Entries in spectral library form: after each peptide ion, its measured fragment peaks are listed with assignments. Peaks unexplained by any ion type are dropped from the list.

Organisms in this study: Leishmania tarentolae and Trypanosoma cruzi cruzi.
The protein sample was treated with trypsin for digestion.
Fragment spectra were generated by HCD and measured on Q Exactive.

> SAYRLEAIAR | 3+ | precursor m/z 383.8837
84.045 = 8 imm E-H2O
86.097 = 53 imm L/I
102.055 = 11 imm E
112.087 = 5 imm R-NH3
131.081 = 100 a2
136.076 = 20 imm Y
158.092 = 6 y1-NH3
159.076 = 21 b2
175.119 = 26 y1
229.129 = 7 y2-NH3
246.156 = 13 y2
320.171 = 4 int YR
359.239 = 8 y3
414.756 = 5 y7^2
430.277 = 19 y4
478.238 = 4 b4
496.287 = 51 y8^2
531.806 = 19 y9^2
559.320 = 6 y5
562.298 = 6 int YRLE
672.403 = 11 y6
720.369 = 3 b6
811.475 = 3 y7-NH3
How sure: 0.99

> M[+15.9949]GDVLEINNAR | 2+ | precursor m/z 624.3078
86.097 = 29 imm L/I
102.055 = 12 imm E
141.066 = 12 b2-CH4SO
158.093 = 6 y1-NH3
175.119 = 34 y1
177.069 = 12 a2
205.064 = 77 b2
215.139 = 8 int LE-CO
243.133 = 7 int LE
246.155 = 7 y2
256.093 = 26 b3-CH4SO
272.124 = 17 int GDV
302.080 = 9 b3-H2O
320.091 = 79 b3
355.162 = 11 b4-CH4SO
391.165 = 29 a4
419.158 = 23 b4
474.239 = 24 y4
587.327 = 51 y5
716.368 = 85 y6
811.447 = 6 y7-H2O
829.452 = 100 y7
928.522 = 36 y8
1043.554 = 16 y9
1100.560 = 13 y10
How sure: 0.99

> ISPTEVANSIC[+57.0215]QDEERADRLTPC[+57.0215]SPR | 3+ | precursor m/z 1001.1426
272.172 = 6 y2
310.140 = 10 int PTE-H2O
328.150 = 18 int PTE
359.206 = 5 y3
399.224 = 5 b4
415.183 = 7 int SPTE
427.219 = 14 int PTEV
493.764 = 54 y8^2
510.257 = 5 b5-H2O
528.267 = 9 b5
616.290 = 7 y5
627.334 = 9 b6
664.848 = 16 y11^2
698.371 = 5 b7
699.328 = 5 y6-H2O
717.336 = 5 y6
729.376 = 10 y12^2
784.885 = 7 y13-H2O^2
785.386 = 8 y13-NH3^2
793.890 = 37 y13^2
830.422 = 10 y7
934.441 = 100 y24^3
963.452 = 30 y25^3
995.151 = 16 precursor-H2O^3
995.472 = 50 precursor-NH3^3
1086.498 = 6 b19^2
1086.997 = 12 y18-NH3^2
1095.501 = 4 y18^2
1144.017 = 13 y19-NH3^2
1152.531 = 10 y19^2
1179.043 = 6 y20-H2O^2
1179.533 = 20 y20-NH3^2
1188.045 = 15 y20^2
1229.072 = 7 y21-NH3^2
1237.602 = 9 y21^2
1293.590 = 7 y22-NH3^2
1302.094 = 5 y22^2
1392.652 = 10 y24-NH3^2
1401.147 = 10 y24^2
1415.654 = 11 b13
2015.911 = 21 b18
How sure: 0.99

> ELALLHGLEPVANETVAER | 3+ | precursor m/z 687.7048
169.134 = 59 int PV-CO
175.119 = 31 y1
186.087 = 13 int AN
195.089 = 7 int HG
197.129 = 38 int PV
215.139 = 64 a2
216.098 = 5 int NE-CO
225.123 = 9 b2-H2O
226.082 = 5 int NE-H2O
227.103 = 24 int EP
243.134 = 18 b2
244.093 = 11 int NE
251.150 = 6 int LH
268.166 = 19 int PVA
296.160 = 10 b3-H2O
304.162 = 9 y2
308.172 = 11 int LHG
314.171 = 11 b3
375.199 = 41 y3
409.247 = 14 b4-H2O
427.254 = 8 b4
437.214 = 23 int HGLE
474.267 = 48 y4
537.304 = 9 b10^2
543.282 = 9 y10^2
575.315 = 84 y5
659.387 = 8 b6-H2O
677.399 = 12 b6
704.358 = 40 y6
716.414 = 13 b7-H2O
734.421 = 25 b7
800.395 = 5 y7-H2O
801.377 = 12 y7-NH3
818.401 = 78 y7
829.496 = 26 b8-H2O
847.505 = 20 b8
871.435 = 8 y8-H2O
872.413 = 27 y8-NH3
889.439 = 100 y8
958.536 = 56 b9-H2O
976.546 = 67 b9
988.505 = 15 y9
1068.539 = 7 y10-NH3
1085.559 = 25 y10
1154.661 = 9 b11-H2O
1172.669 = 13 b11
1243.695 = 7 b12
1384.706 = 6 y13
How sure: 0.99

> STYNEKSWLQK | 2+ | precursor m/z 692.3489
101.071 = 12 imm Q
129.102 = 38 y1-H2O
130.086 = 21 y1-NH3
136.076 = 100 imm Y
147.113 = 36 y1
159.092 = 6 imm W
161.092 = 28 a2
171.076 = 5 b2-H2O
189.087 = 24 b2
226.082 = 2 int NE-H2O
237.123 = 7 int TY-CO
242.150 = 5 int LQ
244.093 = 5 int NE
257.161 = 18 y2-H2O
258.144 = 33 y2-NH3
265.118 = 2 int TY
274.118 = 4 int SW
275.171 = 19 y2
278.113 = 10 int YN
334.139 = 15 b3-H2O
352.148 = 2 b3
387.202 = 4 int SWL
388.255 = 12 y3
407.154 = 6 int YNE
466.193 = 4 b4
574.335 = 7 y4
578.213 = 2 b5-NH3
595.232 = 7 b5
643.352 = 3 y5-H2O
644.334 = 2 y5-NH3
661.367 = 18 y5
789.463 = 15 y6
810.363 = 6 b7
918.505 = 13 y7
978.434 = 3 b8-H2O
979.419 = 2 b8-NH3
996.440 = 4 b8
1015.521 = 7 y8-NH3
1032.546 = 18 y8
1091.511 = 2 b9-H2O
1109.520 = 5 b9
1195.610 = 9 y9
How sure: 0.99

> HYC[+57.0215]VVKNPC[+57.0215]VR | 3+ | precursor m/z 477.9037
110.072 = 100 imm H
136.076 = 24 imm Y
175.119 = 13 y1
209.102 = 4 y3-NH3^2
232.111 = 4 int C[+57.0215]V-CO
260.107 = 6 int C[+57.0215]V
266.140 = 8 y4^2
273.134 = 11 a2
274.188 = 6 y2
301.129 = 15 b2
324.100 = 4 int YC[+57.0215]
423.169 = 3 int YC[+57.0215]V
434.219 = 6 y3
442.709 = 4 b7-NH3^2
443.150 = 3 b3-H2O
461.159 = 12 b3
531.270 = 53 y4
560.232 = 13 b4
645.313 = 24 y5
659.296 = 10 b5
773.405 = 6 y6
How sure: 0.99